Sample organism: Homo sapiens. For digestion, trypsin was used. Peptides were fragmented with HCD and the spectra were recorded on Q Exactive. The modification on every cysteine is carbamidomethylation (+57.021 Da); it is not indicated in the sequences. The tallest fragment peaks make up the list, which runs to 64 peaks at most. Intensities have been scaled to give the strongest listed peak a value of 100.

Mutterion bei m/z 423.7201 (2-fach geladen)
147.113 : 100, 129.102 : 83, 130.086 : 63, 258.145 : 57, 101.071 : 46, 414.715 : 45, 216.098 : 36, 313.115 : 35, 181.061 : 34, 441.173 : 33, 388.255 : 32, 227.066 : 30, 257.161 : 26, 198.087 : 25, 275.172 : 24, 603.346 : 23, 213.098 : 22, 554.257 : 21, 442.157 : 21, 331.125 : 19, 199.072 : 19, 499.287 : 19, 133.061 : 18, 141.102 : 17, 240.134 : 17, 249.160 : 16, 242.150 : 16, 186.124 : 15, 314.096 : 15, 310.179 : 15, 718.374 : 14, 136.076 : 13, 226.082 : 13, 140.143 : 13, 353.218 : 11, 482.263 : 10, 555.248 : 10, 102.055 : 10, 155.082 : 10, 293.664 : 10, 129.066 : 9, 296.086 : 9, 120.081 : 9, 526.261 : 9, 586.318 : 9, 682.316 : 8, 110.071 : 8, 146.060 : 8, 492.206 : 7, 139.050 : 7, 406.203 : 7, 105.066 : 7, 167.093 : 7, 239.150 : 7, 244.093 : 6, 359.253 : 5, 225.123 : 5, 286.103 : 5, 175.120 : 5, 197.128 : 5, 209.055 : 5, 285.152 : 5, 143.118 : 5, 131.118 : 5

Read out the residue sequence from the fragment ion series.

Precursor record: m/z 423.7201 | charge 2+ | neutral mass 845.426 Da.

The y ions, taken from the C-terminus, build up from water plus a proton (19.018):
y1 147.113: +128.095 = K
y2 275.172: +128.059 = Q
y3 388.255: +113.083 = L/I
y5 603.346: +215.091 = a gap that could be N + T, or Q + S
y6 718.374: +115.028 = D
MH+ exceeds the last y ion by 128.06, corresponding to Q

Start at 1.007 (a proton) and follow the b series from the N-terminus:
b2 244.093: +243.086 = a gap that could be D + Q, or E + N, or G + W
b3 331.125: +87.032 = S

The complement of y 388.255 lies 128.06 from b 331.125: Q

Matched to QDSQLQK, 845.424 Da calc. Note that the steps do not separate L from I.

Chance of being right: 0.99
Fragment matches:
ion	m/z
a1	101.071
y1-H2O	129.102
y1-NH3	130.086
y1	147.113
a2	216.098
b2-H2O	226.082
b2-NH3	227.066
QL internal	242.150
b2	244.093
y2-H2O	257.161
y2-NH3	258.145
y2	275.172
y5-NH3²⁺	293.664
b3-H2O	313.115
b3-NH3	314.096
b3	331.125
y3	388.255
parent-H2O²⁺	414.715
b4-H2O	441.173
b4-NH3	442.157
y4-NH3	499.287
b5-H2O	554.257
y5-NH3	586.318
y5	603.346
b6-H2O	682.316
y6	718.374